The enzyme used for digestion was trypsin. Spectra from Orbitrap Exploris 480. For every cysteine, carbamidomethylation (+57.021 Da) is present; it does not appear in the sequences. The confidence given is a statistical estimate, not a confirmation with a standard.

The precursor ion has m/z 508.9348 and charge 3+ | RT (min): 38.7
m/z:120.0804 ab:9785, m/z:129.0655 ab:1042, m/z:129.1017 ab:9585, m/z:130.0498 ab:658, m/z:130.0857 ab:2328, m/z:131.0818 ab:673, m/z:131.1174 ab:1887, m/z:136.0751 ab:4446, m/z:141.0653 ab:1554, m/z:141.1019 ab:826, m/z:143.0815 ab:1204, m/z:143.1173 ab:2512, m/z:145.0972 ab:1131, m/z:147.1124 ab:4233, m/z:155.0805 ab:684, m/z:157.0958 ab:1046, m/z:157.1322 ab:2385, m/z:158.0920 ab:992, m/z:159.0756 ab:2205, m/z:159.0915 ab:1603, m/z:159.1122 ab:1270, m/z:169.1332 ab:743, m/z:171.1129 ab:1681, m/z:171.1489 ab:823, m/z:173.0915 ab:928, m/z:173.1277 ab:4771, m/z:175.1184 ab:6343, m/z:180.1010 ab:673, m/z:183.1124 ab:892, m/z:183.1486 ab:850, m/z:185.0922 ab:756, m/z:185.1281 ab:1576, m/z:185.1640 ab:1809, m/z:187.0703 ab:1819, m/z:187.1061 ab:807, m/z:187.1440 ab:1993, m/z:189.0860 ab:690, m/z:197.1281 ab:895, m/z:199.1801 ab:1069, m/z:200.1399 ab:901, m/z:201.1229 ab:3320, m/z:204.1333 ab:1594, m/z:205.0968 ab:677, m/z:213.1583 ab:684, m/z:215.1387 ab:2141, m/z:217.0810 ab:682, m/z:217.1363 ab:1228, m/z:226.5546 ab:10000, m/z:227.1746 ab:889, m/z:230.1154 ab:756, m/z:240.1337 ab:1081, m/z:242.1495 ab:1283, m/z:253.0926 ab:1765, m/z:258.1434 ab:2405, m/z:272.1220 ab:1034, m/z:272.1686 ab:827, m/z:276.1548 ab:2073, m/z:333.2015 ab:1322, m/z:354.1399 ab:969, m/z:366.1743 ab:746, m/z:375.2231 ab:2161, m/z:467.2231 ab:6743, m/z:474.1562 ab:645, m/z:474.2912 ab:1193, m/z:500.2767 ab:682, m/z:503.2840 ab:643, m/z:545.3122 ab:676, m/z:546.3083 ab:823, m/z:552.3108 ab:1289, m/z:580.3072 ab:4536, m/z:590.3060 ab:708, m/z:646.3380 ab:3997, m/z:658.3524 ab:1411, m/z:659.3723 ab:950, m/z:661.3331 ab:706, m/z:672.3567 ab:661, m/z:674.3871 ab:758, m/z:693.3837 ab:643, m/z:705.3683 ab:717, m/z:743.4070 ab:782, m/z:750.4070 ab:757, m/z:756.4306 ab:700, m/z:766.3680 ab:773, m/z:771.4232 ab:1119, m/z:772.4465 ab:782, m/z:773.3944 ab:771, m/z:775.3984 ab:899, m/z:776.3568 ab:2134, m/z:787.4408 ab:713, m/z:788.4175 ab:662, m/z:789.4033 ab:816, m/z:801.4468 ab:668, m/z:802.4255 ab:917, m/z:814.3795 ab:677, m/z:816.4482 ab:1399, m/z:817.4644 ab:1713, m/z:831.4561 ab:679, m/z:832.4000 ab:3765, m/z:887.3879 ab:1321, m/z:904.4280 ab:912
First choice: ITHDLIGEGDVVEK
Estimated probability: 99%
Elemental formula: C66H109N17O24
Theoretical neutral mass: 1523.7831 Da
Explained intensity: 31%
Cleavages seen: 10 of 13
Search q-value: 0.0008
Annotation: y1-H2O at 129.1017; y1-NH3 at 130.0857; y1 at 147.1124; a2 at 187.1440; b2-H2O at 197.1281; b2 at 215.1387; y2-H2O at 258.1434; internal GDV at 272.1220; y2 at 276.1548; internal THD at 354.1399; internal HDL at 366.1743; y3 at 375.2231; b4 at 467.2231; y4 at 474.2912; a5 at 552.3108; b5 at 580.3072; y6 at 646.3380; b7 at 750.4070; y8 at 832.4000